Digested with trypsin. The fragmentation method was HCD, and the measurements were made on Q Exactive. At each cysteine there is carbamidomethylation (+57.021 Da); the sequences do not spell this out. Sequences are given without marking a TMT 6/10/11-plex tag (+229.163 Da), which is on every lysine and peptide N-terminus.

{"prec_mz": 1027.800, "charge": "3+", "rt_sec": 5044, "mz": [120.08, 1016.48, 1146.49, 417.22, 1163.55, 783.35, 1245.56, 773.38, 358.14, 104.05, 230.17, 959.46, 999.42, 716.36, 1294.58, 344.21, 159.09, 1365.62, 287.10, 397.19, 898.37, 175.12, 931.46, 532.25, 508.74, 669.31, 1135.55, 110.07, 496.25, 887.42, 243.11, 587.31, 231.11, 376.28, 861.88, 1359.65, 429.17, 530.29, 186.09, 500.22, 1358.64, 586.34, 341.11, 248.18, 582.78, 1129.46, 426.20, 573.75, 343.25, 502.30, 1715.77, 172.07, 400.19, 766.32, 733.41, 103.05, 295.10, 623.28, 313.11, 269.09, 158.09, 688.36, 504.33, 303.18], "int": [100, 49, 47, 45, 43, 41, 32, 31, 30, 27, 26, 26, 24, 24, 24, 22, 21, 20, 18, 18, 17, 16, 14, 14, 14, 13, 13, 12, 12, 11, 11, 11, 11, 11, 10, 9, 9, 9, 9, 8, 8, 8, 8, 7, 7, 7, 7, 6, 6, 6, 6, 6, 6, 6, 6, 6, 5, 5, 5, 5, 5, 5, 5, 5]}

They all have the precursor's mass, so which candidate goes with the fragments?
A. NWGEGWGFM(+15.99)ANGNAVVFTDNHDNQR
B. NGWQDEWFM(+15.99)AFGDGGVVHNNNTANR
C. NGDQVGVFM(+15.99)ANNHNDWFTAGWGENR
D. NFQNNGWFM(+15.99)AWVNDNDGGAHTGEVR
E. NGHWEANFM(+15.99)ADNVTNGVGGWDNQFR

Best fit: A

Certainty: 0.99
Fragment annotation: imm(M) 104.05, imm(H) 110.07, imm(F) 120.08, y1-NH3 158.09, imm(W) 159.09, internal NG 172.07, y1 175.12, internal AN 186.09, intact tag 230.17, internal NQ 243.11, y2 303.18, b1 344.21, internal DNQ 358.14, y3-NH3 400.19, y3 417.22, y8++ 500.22, a2 502.30, b2 530.29, y4 532.25, y9++ 573.75, b3 587.31, y10++ 623.28, y5 669.31, a4 688.36, b4 716.36, y6-NH3 766.32, b5 773.38, y6 783.35, y7 898.37, a6 931.46, b6 959.46, y8 999.42, b7 1016.48, y9-NH3 1129.46, a8 1135.55, y9 1146.49, b8 1163.55, y10 1245.56